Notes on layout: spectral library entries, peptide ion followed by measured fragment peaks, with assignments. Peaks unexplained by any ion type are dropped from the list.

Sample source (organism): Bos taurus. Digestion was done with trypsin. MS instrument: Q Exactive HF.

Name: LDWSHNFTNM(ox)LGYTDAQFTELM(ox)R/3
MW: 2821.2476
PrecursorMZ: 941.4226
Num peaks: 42
217.081 142 int. TD
221.093 124 int. GY
261.127 110 int. M(ox)L
262.086 179 int. NM(ox)
322.149 204 y(2)
371.240 152 y(3)-64
435.240 320 y(3)
500.284 156 y(4)-64
549.742 137 b(9)-17^2+
550.243 145 b(9)-17^2+ iso1
558.250 251 b(9)^2+
564.281 296 y(4)
601.331 490 y(5)-64
622.760 199 b(10)-18^2+
623.258 268 b(10)-17^2+
631.765 694 b(10)^2+
639.285 146 b(5)
665.326 680 y(5)
708.310 195 b(12)-17^2+
716.820 165 b(12)^2+
748.400 746 y(6)-64
753.330 180 b(6)
812.396 999 y(6)
876.460 408 y(7)-64
900.398 271 b(7)
947.498 421 y(8)-64
984.427 107 b(8)-17
1001.447 221 b(8)
1011.491 486 y(8)
1062.518 507 y(9)-64
1115.484 282 b(9)
1126.512 576 y(9)
1163.566 539 y(10)-64
1227.569 733 y(10)
1262.523 320 b(10)
1326.627 205 y(11)-64
1375.615 307 b(11)
1383.659 426 y(12)-64
1390.632 235 y(11)
1430.634 112 y(12)-17
1432.635 373 b(12)
1447.663 403 y(12)
Confidence in the match: high, 99%